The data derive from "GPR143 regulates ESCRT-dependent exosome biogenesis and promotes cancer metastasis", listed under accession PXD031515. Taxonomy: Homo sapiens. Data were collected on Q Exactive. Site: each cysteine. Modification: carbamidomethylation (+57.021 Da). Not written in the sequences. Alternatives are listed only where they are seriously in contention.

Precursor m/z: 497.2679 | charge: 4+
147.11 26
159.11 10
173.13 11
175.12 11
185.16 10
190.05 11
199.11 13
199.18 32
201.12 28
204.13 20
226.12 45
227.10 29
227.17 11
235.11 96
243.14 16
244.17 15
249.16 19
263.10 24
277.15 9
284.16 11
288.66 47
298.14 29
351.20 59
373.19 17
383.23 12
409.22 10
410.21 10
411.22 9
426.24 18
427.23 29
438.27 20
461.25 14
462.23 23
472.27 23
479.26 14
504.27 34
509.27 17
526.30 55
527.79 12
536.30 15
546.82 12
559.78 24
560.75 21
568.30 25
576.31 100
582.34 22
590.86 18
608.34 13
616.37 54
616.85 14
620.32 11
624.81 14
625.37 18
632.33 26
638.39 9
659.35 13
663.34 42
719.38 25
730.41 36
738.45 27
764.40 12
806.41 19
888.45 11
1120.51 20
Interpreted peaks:
576.31: y5
351.20: y3
526.30: b5
288.66: y5(2+)
226.12: b2-NH3
663.34: y6
298.14: internal-PEA
427.23: b4
227.10: internal-PE
738.45: b7
147.11: y1
462.23: y4-NH3
582.34: b11(2+)
560.75: y10(2+)
1120.51: y10
204.13: y2
426.24: internal-KPEA
509.27: b5-NH3
373.19: internal-PQF
243.14: b2
461.25: y4-H2O
479.26: y4
199.11: internal-PE-CO
608.34: b6-NH3
546.82: b10(2+)
383.23: internal-PSVV
284.16: internal-PSV
409.22: b4-H2O
Best match: KNPSVVIKPEACSPQFGK (prob. 99%)
Mods: only the fixed ones | Molecular formula: C88H144N24O26S | Protein match: ATR-interacting protein (ATRIP, Q8WXE1) | Order not fixed by the main ion series: K1-N2, P3-S4, V6-I7, P9-E10